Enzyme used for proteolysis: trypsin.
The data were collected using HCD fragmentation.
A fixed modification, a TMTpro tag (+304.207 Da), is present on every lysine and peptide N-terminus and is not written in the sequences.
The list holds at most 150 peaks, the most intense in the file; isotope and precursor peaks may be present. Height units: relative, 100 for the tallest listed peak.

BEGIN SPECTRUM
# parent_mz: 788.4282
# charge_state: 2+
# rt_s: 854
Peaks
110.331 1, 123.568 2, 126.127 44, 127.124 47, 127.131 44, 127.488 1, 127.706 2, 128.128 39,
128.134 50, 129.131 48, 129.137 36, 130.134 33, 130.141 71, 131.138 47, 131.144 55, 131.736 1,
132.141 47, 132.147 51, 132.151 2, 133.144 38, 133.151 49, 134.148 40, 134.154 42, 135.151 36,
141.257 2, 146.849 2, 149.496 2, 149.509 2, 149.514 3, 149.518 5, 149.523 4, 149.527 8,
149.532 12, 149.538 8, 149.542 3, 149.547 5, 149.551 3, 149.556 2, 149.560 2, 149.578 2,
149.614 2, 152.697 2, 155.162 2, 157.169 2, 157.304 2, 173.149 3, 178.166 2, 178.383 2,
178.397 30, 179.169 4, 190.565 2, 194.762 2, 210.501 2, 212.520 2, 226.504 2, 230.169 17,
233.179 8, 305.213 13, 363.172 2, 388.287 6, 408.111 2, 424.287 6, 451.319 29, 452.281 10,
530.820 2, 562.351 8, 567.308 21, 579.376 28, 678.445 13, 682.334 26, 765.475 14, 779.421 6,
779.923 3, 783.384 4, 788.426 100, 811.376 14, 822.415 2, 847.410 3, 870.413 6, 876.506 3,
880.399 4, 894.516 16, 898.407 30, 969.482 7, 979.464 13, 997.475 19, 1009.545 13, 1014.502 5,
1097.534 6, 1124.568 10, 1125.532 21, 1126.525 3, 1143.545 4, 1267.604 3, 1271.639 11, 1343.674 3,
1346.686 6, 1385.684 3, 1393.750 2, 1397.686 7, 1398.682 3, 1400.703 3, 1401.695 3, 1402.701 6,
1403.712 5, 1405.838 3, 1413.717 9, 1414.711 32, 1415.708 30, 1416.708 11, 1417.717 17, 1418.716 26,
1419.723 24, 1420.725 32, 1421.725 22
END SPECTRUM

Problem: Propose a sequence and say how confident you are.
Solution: FDDESVQK
Est. probability: 99%

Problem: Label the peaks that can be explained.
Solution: 788.426: p++, 130.141: reporter, 131.144: reporter, 132.147: reporter, 128.134: reporter, 133.151: reporter, 129.131: reporter, 131.138: reporter, 127.124: reporter, 132.141: reporter, 127.131: reporter, 126.127: reporter, 134.154: reporter, 134.148: reporter, 128.128: reporter, 133.144: reporter, 129.137: reporter, 135.151: reporter, 130.134: reporter, 898.407: b5+, 451.319: y1+, 579.376: y2+, 682.334: b3+, 567.308: b2+, 1125.532: b7+, 997.475: b6+, 894.516: y5+, 811.376: b4+, 765.475: y4+, 305.213: intact tag, 678.445: y3+, 979.464: b6-H2O+, 1009.545: y6+, 1124.568: y7+, 452.281: b1+, 562.351: y2-NH3+, 969.482: a6+, 870.413: a5+, 424.287: a1+, 1097.534: a7+, 779.421: p-H2O++, 880.399: b5-H2O+, 783.384: a4+, 876.506: y5-H2O+, 779.923: p-H2O++ isotope, 132.151: reporter

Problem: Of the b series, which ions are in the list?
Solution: b1, b2, b3, b4, b5, b6 and b7.

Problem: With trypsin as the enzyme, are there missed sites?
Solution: Missed cleavages: none.

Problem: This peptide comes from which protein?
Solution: Ribosome-associated molecular chaperone SSB2 (SSB2, P40150), residues 80 to 87; the same sequence is also encoded elsewhere (other genes: 1).